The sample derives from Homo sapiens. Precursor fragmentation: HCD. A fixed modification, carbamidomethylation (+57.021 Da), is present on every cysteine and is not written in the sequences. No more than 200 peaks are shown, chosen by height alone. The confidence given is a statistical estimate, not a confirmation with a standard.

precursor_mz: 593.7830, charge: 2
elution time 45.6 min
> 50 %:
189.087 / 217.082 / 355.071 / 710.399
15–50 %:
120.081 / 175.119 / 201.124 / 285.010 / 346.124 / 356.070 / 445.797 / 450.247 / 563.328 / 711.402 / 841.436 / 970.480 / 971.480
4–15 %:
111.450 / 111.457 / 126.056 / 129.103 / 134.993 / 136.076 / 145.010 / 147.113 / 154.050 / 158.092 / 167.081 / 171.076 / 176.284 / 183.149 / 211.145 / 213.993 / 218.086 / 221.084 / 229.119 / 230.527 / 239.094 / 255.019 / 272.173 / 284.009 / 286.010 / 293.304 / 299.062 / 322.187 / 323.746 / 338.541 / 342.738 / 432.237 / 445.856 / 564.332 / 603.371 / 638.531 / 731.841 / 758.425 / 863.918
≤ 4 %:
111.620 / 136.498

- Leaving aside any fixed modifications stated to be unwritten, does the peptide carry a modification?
  Nope.

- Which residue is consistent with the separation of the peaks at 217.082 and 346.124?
  Difference 129.042, in line with glutamate (E) (residue mass 129.043).

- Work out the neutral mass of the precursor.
  Take the m/z, subtract 1.00728, multiply what remains by 2, and you get 1185.551 Da.

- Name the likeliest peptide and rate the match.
  SEEMFLQFR - 0.99

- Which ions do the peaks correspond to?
  120.081 (Imm-F); 158.092 (y1-NH3+); 175.119 (y1+); 189.087 (a2+); 217.082 (b2+); 218.086 (b2+ iso1); 322.187 (y2+); 346.124 (b3+); 432.237 (y3-H2O+); 450.247 (y3+); 563.328 (y4+); 564.332 (y4+ iso1); 710.399 (y5+); 711.402 (y5+ iso1); 841.436 (y6+); 970.480 (y7+); 971.480 (y7+ iso1)

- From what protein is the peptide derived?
  Sodium channel regulatory subunit beta-2 (SCN2B, O60939), residues 76 to 84.

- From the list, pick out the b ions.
  b2 and b3.

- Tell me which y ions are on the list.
  y1, y2, y3, y4, y5, y6 and y7.